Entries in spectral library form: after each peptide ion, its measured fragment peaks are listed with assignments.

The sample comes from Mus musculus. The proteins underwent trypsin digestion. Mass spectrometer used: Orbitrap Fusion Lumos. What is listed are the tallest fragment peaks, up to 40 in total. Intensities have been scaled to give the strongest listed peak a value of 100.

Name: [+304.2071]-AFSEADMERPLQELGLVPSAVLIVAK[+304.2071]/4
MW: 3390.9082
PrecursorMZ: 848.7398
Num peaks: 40
157.098 4 int PS-CO
167.082 16 int PS-H2O
185.093 8 int PS
185.166 4
199.182 4
230.172 11
238.120 22 int PSA-H2O
256.130 25 int PSA
305.214 8 whole tag
327.204 13
355.198 17 int VPSA
376.253 7 b(1)
428.237 6
440.288 4
451.322 46 y(1)
468.283 6 int PSAVL
521.359 4
522.359 70 y(2)
542.294 7
581.368 4 int PSAVLI
603.970 4
621.428 57 y(3)
660.336 4
671.327 7 b(9) 2+
734.510 22 y(4)
739.400 4 b(4)
776.404 4 b(11) 2+
840.426 11 b(12) 2+
904.950 35 b(13) 2+
925.454 11 b(6)
961.482 13 b(14) 2+
989.512 5
990.001 100 b(15) 2+
1032.553 21
1046.061 6
1046.548 93 b(16) 2+
1047.529 42
1082.083 10
1096.085 66 b(17) 2+
1223.642 5 b(20) 2+
Conf.: firm

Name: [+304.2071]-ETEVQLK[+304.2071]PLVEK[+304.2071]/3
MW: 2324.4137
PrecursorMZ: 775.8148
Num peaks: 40
101.071 7 imm(Q)
110.072 7
136.076 22
173.150 9
230.171 59
233.182 10
305.216 52 whole tag
323.227 11
388.291 37
434.258 30 b(1)
451.323 40 y(1)
461.310 8
535.305 12 b(2)
580.367 37 y(2)
636.354 9 a(3)
664.351 50 b(3)
674.460 7 int QLK[+304.2071]
679.431 22 y(3)
704.940 16
718.938 45 b(7) 2+
733.454 8
734.456 16
735.446 18
763.421 45 b(4)
824.506 7
863.482 7 a(5)
874.030 7
889.573 100 y(5)
891.472 60 b(5)
976.571 8 a(6)
1004.559 33 b(6)
1021.586 14
1022.602 7
1085.168 10
1085.656 18
1086.163 28
1166.764 12
1280.760 14
1281.757 23
1282.741 21
Conf.: firm

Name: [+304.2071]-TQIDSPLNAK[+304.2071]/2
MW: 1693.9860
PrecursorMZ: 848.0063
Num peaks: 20
144.606 28
155.887 28
161.873 33
168.864 27
173.151 34
199.190 30
230.171 97
305.216 82 whole tag
324.821 32
406.265 47 b(1)
451.321 100 y(1)
522.363 46 y(2)
534.327 40 b(2)
548.375 33
636.405 63 y(3)
661.456 35
762.435 90 b(4)
933.576 55 y(6)
1538.901 43
1540.882 43
Conf.: firm

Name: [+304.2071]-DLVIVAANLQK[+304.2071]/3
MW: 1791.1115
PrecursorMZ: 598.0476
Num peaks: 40
110.072 3
115.088 4 int AA-CO
120.082 3
143.083 4 int AA
171.114 7 int VA
175.121 3
185.166 3
186.089 5 int AN
200.140 5
230.172 8
281.189 2
281.682 3 y(2)-NH3 2+
305.215 11 whole tag
316.703 4
370.213 3 int AANL
373.245 12
388.289 4
404.285 3
420.244 12 b(1)
422.778 11
451.322 40 y(1)
533.329 27 b(2)
561.365 6
562.354 16 y(2)-NH3
579.381 25 y(2)
589.358 2
604.404 7 a(3)
631.396 5
632.397 96 b(3)
641.276 3
692.466 8 y(3)
717.485 3 a(4)
744.479 4
745.481 100 b(4)
755.329 12
806.510 4 y(4)
840.409 3
844.550 14 b(5)
868.410 5
915.592 6 b(6)
Conf.: firm

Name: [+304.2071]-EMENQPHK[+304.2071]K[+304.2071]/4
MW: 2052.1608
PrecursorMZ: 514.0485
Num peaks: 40
101.071 37 imm(Q)
102.055 33 imm(E)
104.053 23 imm(M)
110.071 34 imm(H)
166.062 10
207.126 14 int PH-CO
226.083 18
230.171 38
235.119 11 int PH
272.172 9
305.215 44 whole tag
340.900 16 y(3) 3+
388.288 29
410.261 10
434.259 100 b(1)
442.316 40 y(2) 2+
451.324 62 y(1)
510.848 22 y(3) 2+
511.348 22 y(3) 2+ isotope
537.314 15
559.373 70 y(4) 2+
565.300 73 b(2)
595.382 9
633.366 9
666.341 15
694.343 79 b(3)
727.505 18
728.509 25
808.385 40 b(4)
865.557 17
866.552 22
870.977 9
871.523 21
871.994 12
872.528 26
873.504 28
936.447 23 b(5)
961.624 18
962.621 34
963.619 41
Conf.: firm

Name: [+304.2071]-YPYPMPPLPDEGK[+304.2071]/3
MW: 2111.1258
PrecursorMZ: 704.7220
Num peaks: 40
120.082 22
136.076 37 imm(Y)
175.120 26
195.114 10 int PP
213.088 15 int PD
230.172 30
283.172 12
305.217 21 whole tag
308.197 22 int PPL
328.187 15
340.152 14
420.246 10
425.239 16 y(5) 2+
440.286 25 a(1)
450.248 32
451.323 35 y(1)
468.280 100 b(1)
508.344 28 y(2)
567.310 14
578.831 17 y(8) 2+
592.364 10
634.307 10
637.388 17 y(3)
700.404 10 a(3)
728.394 82 b(3)
752.416 20 y(4)
764.346 14
772.849 15
773.346 51
849.467 52 y(5)
956.492 23 b(5)
967.486 12
988.488 13
989.495 38
990.484 12
1236.588 13
1247.605 21
1252.603 34
1253.614 69
1254.598 43
Conf.: firm